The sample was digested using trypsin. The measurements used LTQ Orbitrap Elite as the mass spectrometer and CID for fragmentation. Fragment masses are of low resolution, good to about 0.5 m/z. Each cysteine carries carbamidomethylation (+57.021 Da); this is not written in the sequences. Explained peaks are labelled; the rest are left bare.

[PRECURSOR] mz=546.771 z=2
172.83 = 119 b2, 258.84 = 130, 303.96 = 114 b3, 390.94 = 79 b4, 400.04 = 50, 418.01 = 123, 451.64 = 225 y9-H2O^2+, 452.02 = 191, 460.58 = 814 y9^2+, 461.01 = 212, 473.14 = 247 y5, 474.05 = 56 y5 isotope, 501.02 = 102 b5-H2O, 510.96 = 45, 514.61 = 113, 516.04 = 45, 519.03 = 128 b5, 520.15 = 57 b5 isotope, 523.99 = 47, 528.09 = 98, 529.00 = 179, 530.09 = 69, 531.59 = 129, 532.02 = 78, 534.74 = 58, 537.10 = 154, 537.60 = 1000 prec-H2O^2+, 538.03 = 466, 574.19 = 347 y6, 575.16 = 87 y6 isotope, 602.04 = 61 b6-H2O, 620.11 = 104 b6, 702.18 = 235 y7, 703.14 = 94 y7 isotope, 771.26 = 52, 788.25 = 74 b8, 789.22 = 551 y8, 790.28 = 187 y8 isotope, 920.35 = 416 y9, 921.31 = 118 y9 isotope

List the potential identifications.
1. TAMSQTPASAK	99%